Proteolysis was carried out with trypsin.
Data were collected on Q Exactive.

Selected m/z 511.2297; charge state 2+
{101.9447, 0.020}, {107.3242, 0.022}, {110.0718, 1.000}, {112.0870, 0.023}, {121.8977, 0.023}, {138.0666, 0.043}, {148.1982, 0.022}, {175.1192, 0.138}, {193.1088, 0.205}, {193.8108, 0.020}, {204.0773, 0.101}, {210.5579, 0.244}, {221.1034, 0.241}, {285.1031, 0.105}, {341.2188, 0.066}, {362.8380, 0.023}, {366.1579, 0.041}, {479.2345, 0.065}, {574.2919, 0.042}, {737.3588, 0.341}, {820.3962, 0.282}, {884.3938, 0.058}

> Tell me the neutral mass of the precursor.
Take the m/z, subtract 1.00728, multiply what remains by 2, and you get 1020.445 Da.

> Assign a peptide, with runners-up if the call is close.
HM[Oxidation]YGVNER - 99%

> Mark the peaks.
110.0718 = immonium H, 112.0870 = immonium R-NH3, 175.1192 = y1, 221.1034 = b2-CH4SO, 285.1031 = b2, 479.2345 = precursor-CH4SO++, 574.2919 = y5, 737.3588 = y6, 820.3962 = y7-CH4SO, 884.3938 = y7

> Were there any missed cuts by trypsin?
Count: 0.